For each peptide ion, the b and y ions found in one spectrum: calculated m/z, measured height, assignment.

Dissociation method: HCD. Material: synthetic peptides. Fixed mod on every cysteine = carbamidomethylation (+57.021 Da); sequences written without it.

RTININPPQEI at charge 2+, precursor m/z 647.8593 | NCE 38
1163.617 : 2% (b10)
1034.574 : 6% (b9)
906.516 : 1% (b8)
809.463 : 5% (b7)
712.410 : 100% (b6)
598.367 : 22% (b5)
583.309 : 39% (y5)
486.256 : 14% (y4)
485.283 : 24% (b4)
405.235 : 2% (b7++)
389.203 : 2% (y3)
371.240 : 4% (b3)
356.709 : 2% (b6++)
299.687 : 1% (b5++)
258.156 : 2% (b2)
132.102 : 9% (y1)

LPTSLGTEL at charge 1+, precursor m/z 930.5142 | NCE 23
817.430 : 29% (y8)
799.420 : 100% (b8)
720.377 : 11% (y7)
670.377 : 39% (b7)
619.330 : 18% (y6)
569.329 : 26% (b6)
532.298 : 15% (y5)
512.308 : 50% (b5)
419.214 : 3% (y4)
399.224 : 22% (b4)
312.192 : 4% (b3)
211.144 : 2% (b2)

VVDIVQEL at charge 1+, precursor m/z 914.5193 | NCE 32
783.425 : 4% (b7)
654.382 : 3% (b6)
526.324 : 11% (b5)
488.271 : 2% (y4)
427.255 : 59% (b4)
389.203 : 7% (y3)
314.171 : 100% (b3)
261.145 : 3% (y2)
199.144 : 16% (b2)
132.102 : 11% (y1)

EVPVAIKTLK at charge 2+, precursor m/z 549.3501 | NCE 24
869.582 : 23% (y8)
772.529 : 2% (y7)
673.461 : 5% (y6)
602.424 : 2% (y5)
489.340 : 1% (y4)
484.829 : 1% (y9++)
435.295 : 100% (y8++)
229.118 : 8% (b2)